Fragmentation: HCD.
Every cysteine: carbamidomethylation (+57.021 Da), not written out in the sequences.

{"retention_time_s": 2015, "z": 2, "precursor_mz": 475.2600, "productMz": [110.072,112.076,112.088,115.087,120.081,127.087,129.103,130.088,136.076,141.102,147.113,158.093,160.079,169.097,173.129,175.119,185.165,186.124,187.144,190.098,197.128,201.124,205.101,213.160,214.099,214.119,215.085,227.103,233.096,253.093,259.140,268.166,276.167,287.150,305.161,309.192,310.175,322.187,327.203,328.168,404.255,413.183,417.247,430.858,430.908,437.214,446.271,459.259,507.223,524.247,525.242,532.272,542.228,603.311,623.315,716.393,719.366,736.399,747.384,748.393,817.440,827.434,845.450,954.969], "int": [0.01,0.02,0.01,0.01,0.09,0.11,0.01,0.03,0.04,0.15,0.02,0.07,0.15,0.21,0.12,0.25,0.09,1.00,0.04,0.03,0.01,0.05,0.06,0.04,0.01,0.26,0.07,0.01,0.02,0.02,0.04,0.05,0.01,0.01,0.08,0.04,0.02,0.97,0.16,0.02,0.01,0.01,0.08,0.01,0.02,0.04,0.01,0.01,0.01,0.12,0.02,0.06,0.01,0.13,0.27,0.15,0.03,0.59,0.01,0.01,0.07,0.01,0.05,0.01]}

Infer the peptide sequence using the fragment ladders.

From precursor m/z 475.2600 and charge 2+, the neutral mass comes to 948.505 Da.

Take water plus a proton (19.018) as the start and read the y series from the C-terminus:
y1 175.119: +156.101 = R
y2 322.187: +147.068 = F
y3 437.214: +115.027 = D
y4 524.247: +87.033 = S
y5 623.315: +99.068 = V
y6 736.399: +113.084 = L/I
How far from the last y ion to MH+? 213.11 = a gap that fits G + R, or N + V (order open)

Reading the b ions from the N-terminus, with a proton (1.007) as the start:
b2 214.119: +213.112 = a gap that fits G + R, or N + V (order open)
b3 327.203: +113.084 = L/I

Sequence with mass gaps: [213.112]LVSDFR. Leu and Ile weigh the same, so both are written L.

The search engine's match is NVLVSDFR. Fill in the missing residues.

NV weighs 213.111, for the gap of 213.112.
Total: 948.503 Da calculated, 948.505 Da from the precursor.

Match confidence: 0.99
Ion assignments:
y1 175.12
y2 322.19
y3 437.21
y4 524.25
y5 623.32
y6 736.40
b2 214.12
b3 327.20
y1-NH3 158.09
y2-NH3 305.16
y4-NH3 507.22
y6-NH3 719.37
b3-H2O 309.19
b3-NH3 310.18
a2 186.12
internal-VL-CO 185.17
internal-VL 213.16
Imm-R-NH3 112.09
Imm-F 120.08